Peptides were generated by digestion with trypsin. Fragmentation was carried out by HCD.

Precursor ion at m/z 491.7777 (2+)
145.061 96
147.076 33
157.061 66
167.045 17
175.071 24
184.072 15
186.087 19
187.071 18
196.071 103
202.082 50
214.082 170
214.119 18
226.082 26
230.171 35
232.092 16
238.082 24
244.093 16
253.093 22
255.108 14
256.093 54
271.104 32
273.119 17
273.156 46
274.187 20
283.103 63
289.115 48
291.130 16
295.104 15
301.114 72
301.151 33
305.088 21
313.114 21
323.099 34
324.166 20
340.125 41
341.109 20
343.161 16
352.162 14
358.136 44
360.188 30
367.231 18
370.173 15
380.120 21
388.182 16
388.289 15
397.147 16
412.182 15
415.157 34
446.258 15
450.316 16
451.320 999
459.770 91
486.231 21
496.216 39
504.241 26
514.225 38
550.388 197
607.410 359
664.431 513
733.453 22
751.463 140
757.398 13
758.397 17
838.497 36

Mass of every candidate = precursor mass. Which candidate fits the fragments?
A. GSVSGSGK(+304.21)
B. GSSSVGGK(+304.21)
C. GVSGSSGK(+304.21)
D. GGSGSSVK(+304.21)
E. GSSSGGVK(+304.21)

E. In terms of matched b and y ions, the counts are 4 for A, 6 for B, 3 for C, 3 for D and 8 for E.

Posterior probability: 99%
What each peak is: 145.06: b2; 147.08: SS-CO internal; 157.06: SS-H2O internal; 175.07: SS internal; 184.07: SGG-H2O internal; 202.08: SGG internal; 214.08: b3-H2O; 214.12: GGV internal; 232.09: b3; 289.12: SSGG internal; 301.11: b4-H2O; 301.15: SGGV internal; 358.14: b5-H2O; 367.23: y5-H2O++; 415.16: b6-H2O; 451.32: y1; 514.23: b7-H2O; 550.39: y2; 607.41: y3; 664.43: y4; 733.45: y5-H2O; 751.46: y5; 838.50: y6